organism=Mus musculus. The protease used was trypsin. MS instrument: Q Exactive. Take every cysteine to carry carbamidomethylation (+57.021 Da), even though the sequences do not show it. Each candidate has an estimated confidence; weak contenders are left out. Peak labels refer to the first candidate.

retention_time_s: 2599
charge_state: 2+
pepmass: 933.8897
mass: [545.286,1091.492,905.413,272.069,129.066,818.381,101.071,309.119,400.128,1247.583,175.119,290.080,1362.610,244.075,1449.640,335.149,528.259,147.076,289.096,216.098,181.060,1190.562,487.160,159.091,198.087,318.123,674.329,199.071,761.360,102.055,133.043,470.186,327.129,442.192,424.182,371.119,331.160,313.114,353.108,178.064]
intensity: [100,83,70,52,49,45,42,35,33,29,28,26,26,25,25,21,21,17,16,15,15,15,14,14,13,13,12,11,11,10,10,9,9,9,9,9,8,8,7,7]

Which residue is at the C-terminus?
Arginine, i.e. R.

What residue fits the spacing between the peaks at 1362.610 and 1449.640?
Peak-to-peak difference 87.030; matches serine (S), residue mass 87.032.

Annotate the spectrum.
175.119 is y1, 335.149 is y2, 545.286 is y4, 674.329 is y5, 761.360 is y6, 818.381 is y7, 905.413 is y8, 1091.492 is y9, 1190.562 is y10, 1247.583 is y11, 1362.610 is y12, 1449.640 is y13, 290.080 is b2, 318.123 is y2-NH3, 528.259 is y4-NH3, 272.069 is b2-H2O, 400.128 is b3-H2O, 487.160 is b4-H2O, 102.055 is a1, 198.087 is internal-QS-H2O, 216.098 is internal-QS, 289.096 is internal-CQ, 101.071 is imm(Q), 133.043 is imm(C(cam)), 159.091 is imm(W)

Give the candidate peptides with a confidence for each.
ECQSN[+0.9840]GVWSGSEPICR
ID confidence: 99%

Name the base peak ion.
The signal at m/z 545.286 corresponds to y4, namely the last 4 residues (PICR), charge 1+.